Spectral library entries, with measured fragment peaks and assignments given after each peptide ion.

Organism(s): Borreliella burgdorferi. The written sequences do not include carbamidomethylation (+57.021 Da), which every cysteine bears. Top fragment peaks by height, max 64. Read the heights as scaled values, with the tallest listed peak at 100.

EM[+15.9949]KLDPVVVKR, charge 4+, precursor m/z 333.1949
102.06 4 a_1
110.07 12
129.07 2
129.10 45
139.09 2
147.11 4
158.09 2 y_1-NH3
162.09 3
167.08 8
169.13 40 int PV-CO
171.15 7 int VV-CO
175.12 33 y_1
185.09 5
194.09 2 b_3-H2O^2+
195.08 42
197.13 18 int PV
197.17 2
199.14 3 int VV
201.65 2 y_3^2+
204.63 30
213.09 5 b_2-CH4SO
214.19 3
228.17 2 int VK
233.16 7 y_6^3+
236.63 2
240.13 2
251.18 6 y_4^2+
253.14 4
259.08 6 b_2-H2O
259.83 7
276.15 8
286.19 10 y_2-NH3
296.20 4 int PVV
300.71 6 y_5^2+
303.21 20 y_2
311.21 2
312.16 3 int DPV
323.17 16
349.24 28 y_6^2+
357.21 5 int KLD
372.24 4
381.21 3
385.26 4 y_3-NH3
387.17 6 b_3-H2O
400.23 3
402.28 42 y_3
406.75 2 y_7^2+
408.26 5
418.25 6
436.26 20
472.26 4
482.24 3
484.33 5 y_4-NH3
500.26 7 b_4-H2O
501.28 8
501.35 100 y_4
504.25 4 int M[+15.9949]KLD
529.27 8
551.28 6
583.39 2 y_5-NH3
600.42 47 y_5
615.28 6 b_5-H2O
626.36 4
697.47 4 y_6
Probability: 0.99